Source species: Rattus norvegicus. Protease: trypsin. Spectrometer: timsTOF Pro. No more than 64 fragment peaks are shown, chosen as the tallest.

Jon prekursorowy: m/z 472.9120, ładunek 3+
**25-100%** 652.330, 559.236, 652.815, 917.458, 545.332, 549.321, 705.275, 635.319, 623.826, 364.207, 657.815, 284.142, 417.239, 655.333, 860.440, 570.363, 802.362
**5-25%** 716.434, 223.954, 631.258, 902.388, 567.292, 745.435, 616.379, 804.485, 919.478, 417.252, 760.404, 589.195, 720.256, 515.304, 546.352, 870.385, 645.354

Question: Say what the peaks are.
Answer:
364.207  y6-H2O++
545.332  y4
616.379  y5
623.826  y11++
652.330  y12++
745.435  y6
860.440  y7
917.458  y8

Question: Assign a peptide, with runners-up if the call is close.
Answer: IGNSKGDEALEKR (90%)